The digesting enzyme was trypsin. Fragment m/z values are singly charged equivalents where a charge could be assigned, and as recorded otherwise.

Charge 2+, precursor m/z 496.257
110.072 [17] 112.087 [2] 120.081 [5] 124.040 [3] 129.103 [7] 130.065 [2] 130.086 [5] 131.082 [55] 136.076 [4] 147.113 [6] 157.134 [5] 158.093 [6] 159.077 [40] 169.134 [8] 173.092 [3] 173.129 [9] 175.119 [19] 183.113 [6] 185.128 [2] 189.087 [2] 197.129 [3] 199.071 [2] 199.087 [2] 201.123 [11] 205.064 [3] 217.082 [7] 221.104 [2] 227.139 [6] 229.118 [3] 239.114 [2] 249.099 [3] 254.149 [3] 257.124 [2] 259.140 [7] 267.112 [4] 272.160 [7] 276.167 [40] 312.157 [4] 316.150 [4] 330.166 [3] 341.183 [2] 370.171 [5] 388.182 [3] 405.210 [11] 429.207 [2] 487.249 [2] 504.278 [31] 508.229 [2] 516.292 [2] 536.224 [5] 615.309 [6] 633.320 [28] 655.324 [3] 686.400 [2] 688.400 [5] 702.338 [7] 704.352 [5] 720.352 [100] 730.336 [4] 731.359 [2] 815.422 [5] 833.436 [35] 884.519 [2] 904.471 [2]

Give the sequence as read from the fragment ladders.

Precursor m/z 496.257, charge 2+, neutral mass 990.499 Da.

The y ladder begins at 19.018 (water plus a proton) and is read from the C-terminus:
y1 175.119: +156.101 = R
y2 276.167: +101.048 = T
y3 405.210: +129.043 = E
y4 504.278: +99.068 = V
y5 633.320: +129.042 = E
y6 720.352: +87.032 = S
y7 833.436: +113.084 = L/I
y8 904.471: +71.035 = A
Gap from the last y ion to MH+: 87.04 = S

Starting from a proton (1.007), the b series reads from the N-terminus:
b2 159.077: +158.070 = a gap that could be A + S, or G + T
b3 272.160: +113.083 = L/I

The match is SALSEVETR (calculated mass 990.498 Da). Note that the steps do not separate L from I.

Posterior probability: 0.99
Fragment matches:
ion	m/z
imm(R-NH3)	112.087
a2	131.082
int(AL-CO)	157.134
y1-NH3	158.093
b2	159.077
int(LS-CO)	173.129
y1	175.119
int(LS-H2O)	183.113
int(AL)	185.128
int(SE-CO)	189.087
int(SE-H2O)	199.071
int(LS)	201.123
int(SE)	217.082
int(EV)	229.118
b3-H2O	254.149
y2-NH3	259.140
b3	272.160
y2	276.167
int(LSE-H2O)	312.157
int(SEV)	316.150
int(LSE)	330.166
b4-H2O	341.183
y3-NH3	388.182
y3	405.210
parent-H2O^2+	487.249
y4	504.278
y5-H2O	615.309
y5	633.320
y6-H2O	702.338
y6	720.352
y7-H2O	815.422
y7	833.436
y8	904.471